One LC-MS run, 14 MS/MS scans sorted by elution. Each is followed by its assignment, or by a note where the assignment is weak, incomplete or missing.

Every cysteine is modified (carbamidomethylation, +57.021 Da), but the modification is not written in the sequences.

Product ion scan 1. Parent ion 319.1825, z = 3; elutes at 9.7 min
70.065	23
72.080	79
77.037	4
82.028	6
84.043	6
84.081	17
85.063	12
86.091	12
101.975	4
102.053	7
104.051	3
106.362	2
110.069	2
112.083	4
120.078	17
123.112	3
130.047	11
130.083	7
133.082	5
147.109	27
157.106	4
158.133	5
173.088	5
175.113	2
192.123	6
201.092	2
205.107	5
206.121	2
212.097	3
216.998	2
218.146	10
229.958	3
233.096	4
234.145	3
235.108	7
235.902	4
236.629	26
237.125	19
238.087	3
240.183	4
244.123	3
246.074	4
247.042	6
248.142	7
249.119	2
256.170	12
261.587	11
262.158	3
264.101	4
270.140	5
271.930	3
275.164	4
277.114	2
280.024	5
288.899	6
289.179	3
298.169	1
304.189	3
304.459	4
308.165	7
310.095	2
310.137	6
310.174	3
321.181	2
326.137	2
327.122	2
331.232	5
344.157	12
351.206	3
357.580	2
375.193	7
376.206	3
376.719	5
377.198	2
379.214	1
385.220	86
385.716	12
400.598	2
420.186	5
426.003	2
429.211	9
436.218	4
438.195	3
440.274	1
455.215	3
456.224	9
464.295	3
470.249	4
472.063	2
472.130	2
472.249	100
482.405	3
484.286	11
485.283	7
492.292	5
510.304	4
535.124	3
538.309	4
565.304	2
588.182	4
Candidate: RVEVPNNK [70%]; alternatively anything else [30%]
Matched peaks: 70.065 [P immonium], 72.080 [V immonium], 84.043 [E-H2O immonium], 84.081 [K-NH3 immonium], 102.053 [E immonium], 120.078 [b2-NH3++], 236.629 [y4++], 375.193 [y3], 385.220 [b3], 472.249 [y4], 484.286 [b4]

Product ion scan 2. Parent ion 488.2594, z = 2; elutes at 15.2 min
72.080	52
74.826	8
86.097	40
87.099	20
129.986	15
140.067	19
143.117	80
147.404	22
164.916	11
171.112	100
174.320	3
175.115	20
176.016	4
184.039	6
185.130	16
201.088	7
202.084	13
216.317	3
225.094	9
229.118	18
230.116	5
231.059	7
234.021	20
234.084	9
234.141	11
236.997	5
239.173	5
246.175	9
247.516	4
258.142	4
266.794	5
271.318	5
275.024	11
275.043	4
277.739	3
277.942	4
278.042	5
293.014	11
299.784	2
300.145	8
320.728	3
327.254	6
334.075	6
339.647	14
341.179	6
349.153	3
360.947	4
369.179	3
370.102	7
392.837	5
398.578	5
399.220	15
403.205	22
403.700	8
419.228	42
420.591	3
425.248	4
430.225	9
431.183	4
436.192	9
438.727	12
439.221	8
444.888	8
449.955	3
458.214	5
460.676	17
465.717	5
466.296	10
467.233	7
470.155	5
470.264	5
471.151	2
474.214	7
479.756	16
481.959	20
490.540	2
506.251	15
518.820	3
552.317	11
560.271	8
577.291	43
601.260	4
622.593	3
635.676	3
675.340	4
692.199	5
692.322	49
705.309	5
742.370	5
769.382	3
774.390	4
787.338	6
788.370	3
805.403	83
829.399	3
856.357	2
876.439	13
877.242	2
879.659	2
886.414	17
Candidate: VALDASGQSK [99%]
PTMs: none
Share of listed intensity explained: 53%
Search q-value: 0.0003
Matched peaks: 72.080 [V immonium], 86.097 [L/I immonium], 143.117 [a2], 171.112 [b2], 185.130 [AL internal], 229.118 [LD internal], 234.141 [y2], 399.220 [b4], 403.205 [y8++], 419.228 [y4], 438.727 [y9++], 470.264 [b5], 506.251 [y5], 560.271 [y6-NH3], 577.291 [y6], 692.322 [y7], 742.370 [b8], 788.370 [y8-NH3], 805.403 [y8], 829.399 [b9], 876.439 [y9]

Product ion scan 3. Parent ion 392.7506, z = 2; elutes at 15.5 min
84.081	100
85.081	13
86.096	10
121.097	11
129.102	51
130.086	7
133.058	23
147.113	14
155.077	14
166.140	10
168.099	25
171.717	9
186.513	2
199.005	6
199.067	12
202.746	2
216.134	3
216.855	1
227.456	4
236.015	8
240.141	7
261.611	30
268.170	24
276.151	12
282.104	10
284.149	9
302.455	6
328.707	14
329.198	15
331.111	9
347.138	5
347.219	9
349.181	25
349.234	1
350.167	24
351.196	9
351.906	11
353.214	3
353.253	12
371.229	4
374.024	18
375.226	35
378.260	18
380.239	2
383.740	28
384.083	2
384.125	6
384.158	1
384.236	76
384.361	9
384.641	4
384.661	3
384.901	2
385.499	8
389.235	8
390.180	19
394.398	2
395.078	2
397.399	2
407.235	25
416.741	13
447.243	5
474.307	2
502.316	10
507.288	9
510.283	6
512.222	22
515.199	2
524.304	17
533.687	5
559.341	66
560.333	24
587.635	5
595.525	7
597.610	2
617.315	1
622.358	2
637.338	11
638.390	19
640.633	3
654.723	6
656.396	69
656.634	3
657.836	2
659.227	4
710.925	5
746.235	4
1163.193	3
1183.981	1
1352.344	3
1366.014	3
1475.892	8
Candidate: KPGLLEK [99%]
PTMs: none
Share of listed intensity explained: 41%
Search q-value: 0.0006
Matched peaks: 84.081 [K-NH3 immonium], 86.096 [L/I immonium], 129.102 [y1-H2O], 130.086 [y1-NH3], 147.113 [y1], 276.151 [y2], 328.707 [y6++], 371.229 [y3-H2O], 383.740 [p-H2O++], 384.236 [p-NH3++], 389.235 [y3], 502.316 [y4], 559.341 [y5], 638.390 [b6], 656.396 [y6]

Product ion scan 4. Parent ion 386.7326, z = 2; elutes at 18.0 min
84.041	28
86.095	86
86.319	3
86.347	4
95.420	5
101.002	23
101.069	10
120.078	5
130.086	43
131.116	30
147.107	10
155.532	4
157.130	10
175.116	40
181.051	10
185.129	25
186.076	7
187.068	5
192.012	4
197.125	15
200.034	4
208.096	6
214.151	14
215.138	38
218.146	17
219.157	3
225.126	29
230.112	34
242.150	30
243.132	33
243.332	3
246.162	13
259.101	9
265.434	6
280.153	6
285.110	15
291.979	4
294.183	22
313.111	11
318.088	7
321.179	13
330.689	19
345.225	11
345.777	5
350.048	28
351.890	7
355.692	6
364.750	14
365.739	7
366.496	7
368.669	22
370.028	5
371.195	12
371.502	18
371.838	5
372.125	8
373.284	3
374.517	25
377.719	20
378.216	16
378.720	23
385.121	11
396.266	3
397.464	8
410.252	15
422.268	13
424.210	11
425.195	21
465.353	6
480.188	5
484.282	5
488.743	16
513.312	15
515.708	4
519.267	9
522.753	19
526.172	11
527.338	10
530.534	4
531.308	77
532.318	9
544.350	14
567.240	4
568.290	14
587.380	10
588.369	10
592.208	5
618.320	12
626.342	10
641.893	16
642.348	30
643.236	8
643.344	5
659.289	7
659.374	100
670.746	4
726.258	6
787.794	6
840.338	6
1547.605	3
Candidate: IQELAAK [90%]
PTMs: none
Share of listed intensity explained: 35%
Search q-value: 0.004
Matched peaks: 86.095 [L/I immonium], 130.086 [y1-NH3], 214.151 [a2], 218.146 [y2], 225.126 [b2-NH3], 242.150 [b2], 321.179 [y6-H2O++], 371.195 [b3], 377.719 [p-H2O++], 378.216 [p-NH3++], 484.282 [b4], 513.312 [y5-H2O], 531.308 [y5], 626.342 [b6], 642.348 [y6-NH3], 659.374 [y6]

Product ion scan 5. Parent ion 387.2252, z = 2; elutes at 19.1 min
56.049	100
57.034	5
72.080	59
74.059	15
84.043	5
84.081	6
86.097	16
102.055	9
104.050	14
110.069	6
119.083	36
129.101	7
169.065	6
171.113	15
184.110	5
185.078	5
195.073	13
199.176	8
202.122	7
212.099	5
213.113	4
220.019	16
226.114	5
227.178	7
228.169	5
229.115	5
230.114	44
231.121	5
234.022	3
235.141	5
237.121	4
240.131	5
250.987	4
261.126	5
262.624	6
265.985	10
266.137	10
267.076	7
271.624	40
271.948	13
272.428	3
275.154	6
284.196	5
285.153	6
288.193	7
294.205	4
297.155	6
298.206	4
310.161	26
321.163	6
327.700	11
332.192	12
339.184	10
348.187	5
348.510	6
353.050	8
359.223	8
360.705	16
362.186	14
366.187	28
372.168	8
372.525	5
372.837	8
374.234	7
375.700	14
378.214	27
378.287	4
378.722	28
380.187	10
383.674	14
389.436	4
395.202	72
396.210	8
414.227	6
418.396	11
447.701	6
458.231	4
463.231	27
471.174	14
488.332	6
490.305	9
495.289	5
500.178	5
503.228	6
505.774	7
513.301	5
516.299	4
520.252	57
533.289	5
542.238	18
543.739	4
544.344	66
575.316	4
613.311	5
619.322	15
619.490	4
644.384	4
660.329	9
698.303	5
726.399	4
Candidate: TQGLIGGK [55%]; alternatively anything else [45%]
Matched peaks: 74.059 [a1], 84.043 [Q-NH3 immonium], 84.081 [K-NH3 immonium], 86.097 [L/I immonium], 129.101 [y1-H2O], 202.122 [a2], 212.099 [b2-H2O], 230.114 [b2], 374.234 [y4], 378.722 [p-NH3++], 495.289 [b5-H2O], 513.301 [b5], 544.344 [y6]

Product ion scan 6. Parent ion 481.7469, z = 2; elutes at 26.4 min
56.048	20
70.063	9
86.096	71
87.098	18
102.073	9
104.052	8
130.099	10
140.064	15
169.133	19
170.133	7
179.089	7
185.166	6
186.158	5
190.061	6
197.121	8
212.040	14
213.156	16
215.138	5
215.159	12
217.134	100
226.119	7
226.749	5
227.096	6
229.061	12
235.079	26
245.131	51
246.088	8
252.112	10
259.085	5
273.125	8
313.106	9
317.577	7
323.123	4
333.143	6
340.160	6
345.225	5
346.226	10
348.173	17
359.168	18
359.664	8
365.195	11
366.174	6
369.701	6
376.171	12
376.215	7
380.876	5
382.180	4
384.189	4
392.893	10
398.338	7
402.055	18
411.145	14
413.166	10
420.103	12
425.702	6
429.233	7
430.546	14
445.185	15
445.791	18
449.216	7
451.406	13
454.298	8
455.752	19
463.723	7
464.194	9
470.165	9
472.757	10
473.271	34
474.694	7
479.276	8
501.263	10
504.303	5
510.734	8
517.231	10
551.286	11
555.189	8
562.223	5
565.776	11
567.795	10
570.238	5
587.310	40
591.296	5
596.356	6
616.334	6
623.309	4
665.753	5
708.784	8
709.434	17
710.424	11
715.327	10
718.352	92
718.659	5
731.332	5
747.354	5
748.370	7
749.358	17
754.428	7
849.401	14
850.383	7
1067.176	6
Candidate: LMMNPQTK [99%]
PTMs: none
Share of listed intensity explained: 38%
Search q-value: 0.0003
Matched peaks: 70.063 [P immonium], 86.096 [L/I immonium], 104.052 [M immonium], 217.134 [a2], 245.131 [b2], 340.160 [NPQ internal], 348.173 [a3], 376.171 [b3], 376.215 [y3], 473.271 [y4], 570.238 [b5-NH3], 587.310 [y5], 715.327 [b6], 718.352 [y6], 849.401 [y7]

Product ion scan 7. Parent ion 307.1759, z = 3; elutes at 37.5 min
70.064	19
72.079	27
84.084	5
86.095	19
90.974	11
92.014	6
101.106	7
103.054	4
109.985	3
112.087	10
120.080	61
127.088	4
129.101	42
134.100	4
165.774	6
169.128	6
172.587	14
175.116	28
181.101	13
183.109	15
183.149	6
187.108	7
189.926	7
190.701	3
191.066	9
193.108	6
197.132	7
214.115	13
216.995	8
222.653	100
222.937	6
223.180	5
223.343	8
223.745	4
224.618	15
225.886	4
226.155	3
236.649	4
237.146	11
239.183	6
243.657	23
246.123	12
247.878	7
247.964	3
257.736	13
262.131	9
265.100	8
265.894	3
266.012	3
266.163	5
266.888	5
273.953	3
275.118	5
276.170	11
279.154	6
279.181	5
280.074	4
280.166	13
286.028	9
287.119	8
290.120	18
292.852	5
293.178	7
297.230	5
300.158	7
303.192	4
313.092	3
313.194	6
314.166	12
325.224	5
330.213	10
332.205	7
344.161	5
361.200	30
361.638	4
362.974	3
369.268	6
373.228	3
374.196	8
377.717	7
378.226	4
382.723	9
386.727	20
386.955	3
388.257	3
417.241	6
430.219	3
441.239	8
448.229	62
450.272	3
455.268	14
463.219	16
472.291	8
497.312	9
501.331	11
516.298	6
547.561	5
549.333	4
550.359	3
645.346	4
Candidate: FKPVSWR [95%]
PTMs: none
Share of listed intensity explained: 37%
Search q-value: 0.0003
Matched peaks: 70.064 [P immonium], 72.079 [V immonium], 101.106 [K immonium], 112.087 [R-NH3 immonium], 120.080 [F immonium], 172.587 [y2-NH3++], 175.116 [y1], 181.101 [y2++], 224.618 [y3++], 236.649 [b4++], 276.170 [b2], 280.166 [b5++], 314.166 [y5-NH3++], 325.224 [KPV internal], 361.200 [y2], 373.228 [b3], 377.717 [y6-H2O++], 386.727 [y6++], 430.219 [y3-H2O], 448.229 [y3], 455.268 [b4-NH3], 472.291 [b4]

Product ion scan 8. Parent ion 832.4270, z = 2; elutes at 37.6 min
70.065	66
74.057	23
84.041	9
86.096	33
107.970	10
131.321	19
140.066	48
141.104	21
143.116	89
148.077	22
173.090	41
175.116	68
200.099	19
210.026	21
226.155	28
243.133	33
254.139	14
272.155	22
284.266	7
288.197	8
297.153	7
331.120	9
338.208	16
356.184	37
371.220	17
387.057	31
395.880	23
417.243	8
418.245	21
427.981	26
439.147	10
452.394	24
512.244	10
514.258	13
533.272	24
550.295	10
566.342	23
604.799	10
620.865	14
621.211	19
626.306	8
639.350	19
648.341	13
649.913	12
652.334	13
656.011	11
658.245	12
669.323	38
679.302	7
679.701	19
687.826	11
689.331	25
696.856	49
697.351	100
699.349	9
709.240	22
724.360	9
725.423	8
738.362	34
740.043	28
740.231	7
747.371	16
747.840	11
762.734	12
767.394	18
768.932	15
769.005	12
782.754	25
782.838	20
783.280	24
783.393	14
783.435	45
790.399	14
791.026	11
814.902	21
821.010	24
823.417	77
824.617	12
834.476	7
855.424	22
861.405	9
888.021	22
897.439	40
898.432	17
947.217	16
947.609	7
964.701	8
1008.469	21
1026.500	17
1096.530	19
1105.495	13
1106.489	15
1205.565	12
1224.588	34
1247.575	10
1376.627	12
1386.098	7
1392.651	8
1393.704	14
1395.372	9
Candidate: VATPAQAQEVHDELR [99%]
PTMs: none
Share of listed intensity explained: 34%
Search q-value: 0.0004
Matched peaks: 70.065 [P immonium], 86.096 [L/I immonium], 143.116 [a2], 175.116 [y1], 272.155 [b3], 288.197 [y2], 297.153 [PAQ internal], 417.243 [y3], 514.258 [y4-H2O], 550.295 [b6-H2O], 639.350 [b7], 669.323 [y5], 687.826 [y12-H2O++], 696.856 [y12++], 738.362 [y13-H2O++], 747.371 [y13++], 767.394 [b8], 823.417 [p-H2O++], 897.439 [y7], 1008.469 [y8-NH3], 1096.530 [y9], 1224.588 [y10], 1247.575 [b12], 1376.627 [b13], 1392.651 [y12]

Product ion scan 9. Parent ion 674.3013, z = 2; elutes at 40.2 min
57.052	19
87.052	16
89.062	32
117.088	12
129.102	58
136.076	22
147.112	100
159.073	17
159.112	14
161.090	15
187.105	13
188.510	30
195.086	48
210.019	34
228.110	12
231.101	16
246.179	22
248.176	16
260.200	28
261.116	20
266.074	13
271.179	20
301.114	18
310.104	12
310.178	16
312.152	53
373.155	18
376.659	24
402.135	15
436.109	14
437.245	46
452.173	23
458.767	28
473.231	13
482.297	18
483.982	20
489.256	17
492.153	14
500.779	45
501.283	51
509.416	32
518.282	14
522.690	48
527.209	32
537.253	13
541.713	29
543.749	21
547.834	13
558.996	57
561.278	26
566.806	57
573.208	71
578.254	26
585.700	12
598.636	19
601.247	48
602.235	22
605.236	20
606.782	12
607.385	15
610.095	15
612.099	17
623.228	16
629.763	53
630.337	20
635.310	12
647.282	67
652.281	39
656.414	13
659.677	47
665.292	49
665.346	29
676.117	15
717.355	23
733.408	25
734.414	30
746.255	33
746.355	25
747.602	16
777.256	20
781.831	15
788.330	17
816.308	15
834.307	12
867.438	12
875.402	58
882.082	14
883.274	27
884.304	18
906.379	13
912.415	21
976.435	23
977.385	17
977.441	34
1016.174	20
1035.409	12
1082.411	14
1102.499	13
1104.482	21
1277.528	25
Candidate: AGDQTEWSYYK [99%]
PTMs: none
Share of listed intensity explained: 21%
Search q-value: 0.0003
Matched peaks: 129.102 [y1-H2O], 136.076 [Y immonium], 147.112 [y1], 310.178 [y2], 473.231 [y3], 543.749 [y8-H2O++], 601.247 [y9-H2O++], 602.235 [b6], 629.763 [y10-H2O++], 665.292 [p-H2O++], 746.355 [y5], 788.330 [b7], 875.402 [y6], 976.435 [y7], 1104.482 [y8]

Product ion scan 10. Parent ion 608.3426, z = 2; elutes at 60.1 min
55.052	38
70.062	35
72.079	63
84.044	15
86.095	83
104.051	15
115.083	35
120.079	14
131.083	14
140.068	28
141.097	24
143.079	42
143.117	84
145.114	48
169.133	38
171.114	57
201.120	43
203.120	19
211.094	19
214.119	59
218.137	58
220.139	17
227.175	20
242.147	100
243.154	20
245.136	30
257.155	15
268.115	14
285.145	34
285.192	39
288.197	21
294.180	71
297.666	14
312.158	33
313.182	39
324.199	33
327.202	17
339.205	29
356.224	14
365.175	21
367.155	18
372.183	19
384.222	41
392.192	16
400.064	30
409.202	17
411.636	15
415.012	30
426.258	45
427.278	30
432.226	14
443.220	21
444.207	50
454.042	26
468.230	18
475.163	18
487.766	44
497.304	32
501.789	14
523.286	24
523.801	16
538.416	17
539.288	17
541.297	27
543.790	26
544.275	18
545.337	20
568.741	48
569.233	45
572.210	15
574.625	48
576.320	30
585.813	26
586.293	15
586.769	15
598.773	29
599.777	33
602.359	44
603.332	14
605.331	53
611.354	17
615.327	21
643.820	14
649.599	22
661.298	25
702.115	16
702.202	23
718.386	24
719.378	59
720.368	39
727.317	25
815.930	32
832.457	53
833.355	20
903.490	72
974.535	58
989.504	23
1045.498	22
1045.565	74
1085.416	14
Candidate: VAAAALNPVDFK [65%]; alternatively VAAAAINPVDFK [30%]
The I/L forms fit the peaks equally well.
Matched peaks under the best match: 70.062 [P immonium], 72.079 [V immonium], 86.095 [L/I immonium], 120.079 [F immonium], 143.117 [a2], 171.114 [b2], 214.119 [AAA internal], 242.147 [b3], 285.192 [a4], 294.180 [y2], 313.182 [b4], 327.202 [AAAL internal], 384.222 [b5], 409.202 [y3], 487.766 [y9++], 497.304 [b6], 523.286 [y10++], 605.331 [y5], 611.354 [b7], 719.378 [y6], 832.457 [y7], 903.490 [y8], 974.535 [y9], 1045.565 [y10]

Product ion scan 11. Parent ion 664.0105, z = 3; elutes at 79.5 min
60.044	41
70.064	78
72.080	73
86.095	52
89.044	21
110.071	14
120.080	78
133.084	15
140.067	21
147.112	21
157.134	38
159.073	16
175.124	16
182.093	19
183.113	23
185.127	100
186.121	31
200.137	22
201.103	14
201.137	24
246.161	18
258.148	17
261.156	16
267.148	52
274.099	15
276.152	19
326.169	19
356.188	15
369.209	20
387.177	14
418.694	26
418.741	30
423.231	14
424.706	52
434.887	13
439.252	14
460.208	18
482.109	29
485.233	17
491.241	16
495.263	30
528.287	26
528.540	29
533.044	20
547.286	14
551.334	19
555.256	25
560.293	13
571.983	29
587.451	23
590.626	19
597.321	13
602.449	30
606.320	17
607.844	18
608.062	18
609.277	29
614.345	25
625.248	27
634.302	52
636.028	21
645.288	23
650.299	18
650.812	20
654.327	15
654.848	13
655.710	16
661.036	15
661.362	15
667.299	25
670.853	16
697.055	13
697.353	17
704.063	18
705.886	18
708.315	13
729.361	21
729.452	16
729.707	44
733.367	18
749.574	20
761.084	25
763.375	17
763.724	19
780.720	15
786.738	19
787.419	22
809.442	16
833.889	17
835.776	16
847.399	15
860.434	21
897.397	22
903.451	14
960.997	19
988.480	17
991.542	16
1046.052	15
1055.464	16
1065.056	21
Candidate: ALSPEVLQASFNVGSDVEK [90%]
PTMs: none
Share of listed intensity explained: 30%
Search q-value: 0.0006
Matched peaks: 60.044 [S immonium], 70.064 [P immonium], 72.080 [V immonium], 86.095 [L/I immonium], 120.080 [F immonium], 147.112 [y1], 157.134 [a2], 185.127 [b2], 258.148 [y2-H2O], 276.152 [y2], 326.169 [PEV internal], 369.209 [b4], 439.252 [PEVL internal], 597.321 [b6], 634.302 [y6], 697.353 [y13++], 733.367 [y7], 847.399 [y8], 903.451 [y17++]

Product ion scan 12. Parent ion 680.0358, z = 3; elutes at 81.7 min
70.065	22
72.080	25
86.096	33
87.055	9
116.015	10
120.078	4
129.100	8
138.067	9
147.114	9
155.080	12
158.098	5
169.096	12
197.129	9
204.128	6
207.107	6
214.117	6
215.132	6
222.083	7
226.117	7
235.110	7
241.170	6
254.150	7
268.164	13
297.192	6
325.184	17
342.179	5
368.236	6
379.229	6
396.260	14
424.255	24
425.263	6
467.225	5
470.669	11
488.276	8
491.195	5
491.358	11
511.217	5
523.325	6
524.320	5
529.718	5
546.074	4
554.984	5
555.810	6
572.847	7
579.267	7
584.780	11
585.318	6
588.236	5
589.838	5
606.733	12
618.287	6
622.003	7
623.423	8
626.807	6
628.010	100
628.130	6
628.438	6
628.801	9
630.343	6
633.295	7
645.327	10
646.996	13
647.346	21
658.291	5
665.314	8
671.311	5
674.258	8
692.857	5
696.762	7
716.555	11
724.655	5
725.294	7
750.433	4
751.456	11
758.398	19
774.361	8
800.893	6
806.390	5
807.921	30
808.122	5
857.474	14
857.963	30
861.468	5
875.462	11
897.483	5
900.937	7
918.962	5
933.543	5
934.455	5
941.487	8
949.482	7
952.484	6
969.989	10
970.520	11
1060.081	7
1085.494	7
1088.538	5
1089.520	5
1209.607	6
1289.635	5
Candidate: VGPAVVNISIHQGMFGIGGGK [90%]
PTMs: none
Share of listed intensity explained: 42%
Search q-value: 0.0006
Matched peaks: 70.065 [P immonium], 72.080 [V immonium], 86.096 [L/I immonium], 87.055 [N immonium], 120.078 [F immonium], 129.100 [a2], 147.114 [y1], 226.117 [GPA internal], 254.150 [b3], 268.164 [PAV internal], 297.192 [a4], 325.184 [b4], 396.260 [a5], 424.255 [b5], 488.276 [y6], 523.325 [b6], 628.010 [y19+++], 692.857 [y14-NH3++], 758.398 [y15++], 806.390 [y9-NH3], 807.921 [y16++], 857.474 [y17++], 933.543 [b10-NH3], 934.455 [y10-NH3], 941.487 [y19++], 1088.538 [y11]

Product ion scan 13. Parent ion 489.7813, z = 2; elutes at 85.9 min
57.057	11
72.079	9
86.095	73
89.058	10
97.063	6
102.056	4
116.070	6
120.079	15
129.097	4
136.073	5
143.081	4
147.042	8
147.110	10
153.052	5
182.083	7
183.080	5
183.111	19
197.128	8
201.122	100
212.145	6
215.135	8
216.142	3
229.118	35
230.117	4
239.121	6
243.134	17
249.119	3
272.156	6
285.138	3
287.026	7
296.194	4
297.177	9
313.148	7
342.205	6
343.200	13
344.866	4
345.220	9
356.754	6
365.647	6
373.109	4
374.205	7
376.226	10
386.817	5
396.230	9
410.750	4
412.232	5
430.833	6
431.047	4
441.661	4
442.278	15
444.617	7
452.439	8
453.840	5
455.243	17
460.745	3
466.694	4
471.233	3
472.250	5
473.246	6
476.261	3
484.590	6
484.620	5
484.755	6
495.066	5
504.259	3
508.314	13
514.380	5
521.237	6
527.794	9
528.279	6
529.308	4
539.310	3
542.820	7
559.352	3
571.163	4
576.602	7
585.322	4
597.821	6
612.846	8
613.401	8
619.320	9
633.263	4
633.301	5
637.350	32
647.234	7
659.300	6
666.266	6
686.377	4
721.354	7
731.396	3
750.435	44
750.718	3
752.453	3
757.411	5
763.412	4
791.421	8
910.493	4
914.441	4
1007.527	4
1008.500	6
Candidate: DLLEIFTK [95%]
PTMs: none
Share of listed intensity explained: 38%
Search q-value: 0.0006
Matched peaks: 86.095 [L/I immonium], 102.056 [E immonium], 120.079 [F immonium], 147.110 [y1], 201.122 [a2], 229.118 [b2], 342.205 [b3], 508.314 [y4], 637.350 [y5], 731.396 [b6], 750.435 [y6]

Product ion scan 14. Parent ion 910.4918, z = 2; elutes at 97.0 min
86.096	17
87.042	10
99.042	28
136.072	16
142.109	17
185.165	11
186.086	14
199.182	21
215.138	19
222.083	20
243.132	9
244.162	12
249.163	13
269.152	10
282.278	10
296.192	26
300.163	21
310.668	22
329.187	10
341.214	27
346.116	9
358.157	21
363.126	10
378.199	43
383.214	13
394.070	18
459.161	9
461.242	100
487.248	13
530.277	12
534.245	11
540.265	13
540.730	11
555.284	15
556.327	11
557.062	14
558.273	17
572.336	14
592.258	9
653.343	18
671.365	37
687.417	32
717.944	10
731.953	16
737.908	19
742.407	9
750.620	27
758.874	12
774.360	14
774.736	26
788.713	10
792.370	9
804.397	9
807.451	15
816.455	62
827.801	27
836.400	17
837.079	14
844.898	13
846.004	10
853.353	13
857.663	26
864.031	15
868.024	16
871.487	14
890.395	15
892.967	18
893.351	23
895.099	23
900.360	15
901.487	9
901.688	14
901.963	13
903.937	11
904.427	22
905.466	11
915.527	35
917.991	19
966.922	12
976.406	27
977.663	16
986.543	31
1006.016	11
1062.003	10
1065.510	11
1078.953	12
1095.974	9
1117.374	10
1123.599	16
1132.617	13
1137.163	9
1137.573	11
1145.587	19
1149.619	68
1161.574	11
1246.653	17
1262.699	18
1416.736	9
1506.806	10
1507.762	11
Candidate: LTVDEIYAVELIGGATR [99%]
PTMs: none
Share of listed intensity explained: 38%
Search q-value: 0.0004
Matched peaks: 86.096 [L/I immonium], 186.086 [GGA internal], 215.138 [b2], 296.192 [b3-H2O], 329.187 [y3-H2O], 341.214 [LIGG internal], 358.157 [DEI internal], 461.242 [y5], 530.277 [a5], 540.265 [b5-H2O], 556.327 [y6-H2O], 558.273 [b5], 653.343 [b6-H2O], 671.365 [b6], 687.417 [y7], 816.455 [y8], 901.487 [p-H2O++], 901.963 [p-NH3++], 905.466 [b8], 915.527 [y9], 986.543 [y10], 1132.617 [y11-NH3], 1149.619 [y11], 1246.653 [b11], 1262.699 [y12], 1416.736 [b13], 1506.806 [y14]

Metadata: The material is from Morus alba. Experimental condition: material: suspension culture cells; extract: total protein, phenol extraction, tryptic digest. Cleavage enzyme: trypsin. The instrument was 6550 iFunnel Q-TOF LC/MS, and the fragmentation method was CID.